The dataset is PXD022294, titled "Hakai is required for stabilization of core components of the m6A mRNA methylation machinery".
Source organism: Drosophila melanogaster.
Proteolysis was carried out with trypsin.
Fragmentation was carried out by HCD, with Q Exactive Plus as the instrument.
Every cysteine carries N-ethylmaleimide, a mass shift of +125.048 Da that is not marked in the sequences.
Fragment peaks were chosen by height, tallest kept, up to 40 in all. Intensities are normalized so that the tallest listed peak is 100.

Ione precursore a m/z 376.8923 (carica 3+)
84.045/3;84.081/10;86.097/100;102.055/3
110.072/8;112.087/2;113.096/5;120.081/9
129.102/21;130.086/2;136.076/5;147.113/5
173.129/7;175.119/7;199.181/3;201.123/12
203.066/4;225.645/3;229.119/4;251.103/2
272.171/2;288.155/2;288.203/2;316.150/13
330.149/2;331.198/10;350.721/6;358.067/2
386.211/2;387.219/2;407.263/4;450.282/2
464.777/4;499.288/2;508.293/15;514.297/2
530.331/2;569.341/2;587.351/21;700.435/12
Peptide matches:
1. LSDILGAKPSK | 99%
Modifications: none; Molecular formula: C50H89N13O16; Monoisotopic mass: 1127.6550 Da; Precursor mass error: +0.0 ppm; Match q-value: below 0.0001; From protein: Exocyst complex component 4 (Sec8, Q9VNH6); Location: 971-981; Taxon: Drosophila melanogaster; Neutral mass: 1127.655 Da; Order taken from the database: A7-K8, P9-S10
Assignments: 86.097 is Imm-L/I, 587.351 is y6, 129.102 is y1-H2O, 508.293 is y10++, 316.150 is b3, 700.435 is y7, 201.123 is b2, 84.081 is Imm-K-NH3, 331.198 is y3, 173.129 is a2, 350.721 is y7++, 147.113 is y1, 229.119 is int DI, 464.777 is y9++, 407.263 is y8++, 203.066 is int SD, 130.086 is y1-NH3, 530.331 is y5, 499.288 is y10-H2O++, 288.155 is a3, 569.341 is y6-H2O